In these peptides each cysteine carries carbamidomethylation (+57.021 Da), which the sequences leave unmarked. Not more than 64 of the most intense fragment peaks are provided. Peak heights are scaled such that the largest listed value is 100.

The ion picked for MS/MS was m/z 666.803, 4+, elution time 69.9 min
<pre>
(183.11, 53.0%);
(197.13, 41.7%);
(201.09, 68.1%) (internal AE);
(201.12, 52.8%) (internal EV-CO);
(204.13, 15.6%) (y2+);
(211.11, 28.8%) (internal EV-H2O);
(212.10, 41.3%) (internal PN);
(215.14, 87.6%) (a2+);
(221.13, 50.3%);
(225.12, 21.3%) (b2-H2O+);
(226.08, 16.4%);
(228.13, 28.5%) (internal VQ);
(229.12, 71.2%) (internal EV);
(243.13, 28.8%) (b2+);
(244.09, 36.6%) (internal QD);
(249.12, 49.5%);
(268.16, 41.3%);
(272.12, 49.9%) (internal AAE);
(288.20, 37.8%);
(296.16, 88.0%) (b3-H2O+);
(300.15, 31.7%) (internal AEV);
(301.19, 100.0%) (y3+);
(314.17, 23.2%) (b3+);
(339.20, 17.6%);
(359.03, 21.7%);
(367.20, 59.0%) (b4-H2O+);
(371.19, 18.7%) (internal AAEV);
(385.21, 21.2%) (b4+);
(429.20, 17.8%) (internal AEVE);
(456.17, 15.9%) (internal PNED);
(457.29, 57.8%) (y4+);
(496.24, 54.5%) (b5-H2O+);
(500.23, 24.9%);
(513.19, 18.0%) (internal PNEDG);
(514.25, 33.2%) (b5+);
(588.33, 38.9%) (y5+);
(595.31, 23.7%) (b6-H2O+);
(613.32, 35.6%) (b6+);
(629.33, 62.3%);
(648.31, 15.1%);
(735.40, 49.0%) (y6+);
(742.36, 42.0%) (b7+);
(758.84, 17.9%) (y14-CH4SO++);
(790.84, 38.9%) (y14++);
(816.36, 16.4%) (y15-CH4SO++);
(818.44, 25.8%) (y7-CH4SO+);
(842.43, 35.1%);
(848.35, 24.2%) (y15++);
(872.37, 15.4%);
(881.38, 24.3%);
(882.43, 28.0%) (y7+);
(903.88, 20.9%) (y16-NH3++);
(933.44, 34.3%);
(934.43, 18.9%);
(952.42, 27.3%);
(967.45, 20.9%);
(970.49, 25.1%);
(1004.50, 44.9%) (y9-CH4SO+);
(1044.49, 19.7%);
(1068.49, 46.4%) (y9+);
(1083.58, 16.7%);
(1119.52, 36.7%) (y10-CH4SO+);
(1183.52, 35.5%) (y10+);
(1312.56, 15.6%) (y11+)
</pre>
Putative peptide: ELAAEVEVQDGPNEDGEM[Oxidation]FMRPGK
Probability correct: 98%
Theoretical neutral mass: 2663.1843 Da | Explained intensity: 71% | Protein: Cytochrome c1, heme protein, mitochondrial (CYC1, P08574) | Position in protein: 147-170 | Taxon: Homo sapiens | Observed mass: 2663.183 Da | Order not shown by the fragments: E1-L2, V8-Q9, G11-N13, G16-E17, G23-K24

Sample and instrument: Species in the dataset: Caenorhabditis elegans and Homo sapiens. Proteins were proteolysed with trypsin. Spectra from Q Exactive HF, fragmentation method HCD.